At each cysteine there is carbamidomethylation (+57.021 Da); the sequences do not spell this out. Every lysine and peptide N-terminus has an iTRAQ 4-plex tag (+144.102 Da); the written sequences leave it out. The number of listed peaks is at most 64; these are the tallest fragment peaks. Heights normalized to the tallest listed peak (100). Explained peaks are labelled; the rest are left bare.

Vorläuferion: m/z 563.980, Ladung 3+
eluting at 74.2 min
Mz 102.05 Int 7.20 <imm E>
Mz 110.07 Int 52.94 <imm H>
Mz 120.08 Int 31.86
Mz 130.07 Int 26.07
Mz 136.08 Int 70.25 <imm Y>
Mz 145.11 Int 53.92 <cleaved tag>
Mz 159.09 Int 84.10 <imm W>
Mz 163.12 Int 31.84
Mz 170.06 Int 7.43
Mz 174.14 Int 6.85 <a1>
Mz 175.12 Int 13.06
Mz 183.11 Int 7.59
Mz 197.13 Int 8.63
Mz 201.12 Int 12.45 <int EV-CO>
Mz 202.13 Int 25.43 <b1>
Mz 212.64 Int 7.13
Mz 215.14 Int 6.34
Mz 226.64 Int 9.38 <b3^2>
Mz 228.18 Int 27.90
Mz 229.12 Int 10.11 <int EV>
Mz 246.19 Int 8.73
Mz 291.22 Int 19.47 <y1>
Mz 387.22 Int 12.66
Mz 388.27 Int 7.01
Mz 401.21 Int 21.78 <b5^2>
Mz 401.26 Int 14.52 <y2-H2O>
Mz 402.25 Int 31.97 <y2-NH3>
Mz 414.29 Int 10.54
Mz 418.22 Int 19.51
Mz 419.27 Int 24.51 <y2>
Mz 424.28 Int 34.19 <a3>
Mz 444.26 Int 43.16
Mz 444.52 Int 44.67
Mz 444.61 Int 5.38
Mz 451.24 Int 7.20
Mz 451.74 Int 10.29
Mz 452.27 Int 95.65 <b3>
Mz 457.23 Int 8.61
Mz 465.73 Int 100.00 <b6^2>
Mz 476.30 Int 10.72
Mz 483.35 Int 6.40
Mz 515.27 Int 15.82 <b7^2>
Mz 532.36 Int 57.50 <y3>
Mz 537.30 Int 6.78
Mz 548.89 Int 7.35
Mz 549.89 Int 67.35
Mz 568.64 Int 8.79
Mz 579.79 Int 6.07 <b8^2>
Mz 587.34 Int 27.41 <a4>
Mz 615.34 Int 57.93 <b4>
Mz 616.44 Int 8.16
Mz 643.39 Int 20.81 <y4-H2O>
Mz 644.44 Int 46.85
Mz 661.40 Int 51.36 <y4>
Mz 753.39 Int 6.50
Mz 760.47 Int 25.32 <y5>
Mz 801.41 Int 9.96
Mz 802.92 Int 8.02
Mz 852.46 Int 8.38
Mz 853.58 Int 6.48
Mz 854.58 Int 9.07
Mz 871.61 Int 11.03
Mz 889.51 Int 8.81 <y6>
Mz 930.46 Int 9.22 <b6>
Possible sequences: {"GIHYWEVELQK": "99%"}
Modified residues: only the fixed ones; Elemental formula: C74[13C]6H120N18[15N]2O20; Calculated mass: 1688.9130 Da; Share of listed intensity explained: 63%; Bond coverage: 9 of 10; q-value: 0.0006; Protein match: E3 ubiquitin/ISG15 ligase TRIM25 (TRIM25, Q14258); Species: Homo sapiens; Observed mass: 1688.918 Da

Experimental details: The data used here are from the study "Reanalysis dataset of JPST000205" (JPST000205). Source organism: Homo sapiens. Sample details: strain: HCT116; material: cells; health: colorectal cancer; itraq mix: metastatic clone (116, 117) vs non-metastatic parent clone (114, 115). Enzymatic digestion was performed using trypsin. Spectra were acquired on LTQ Orbitrap Velos.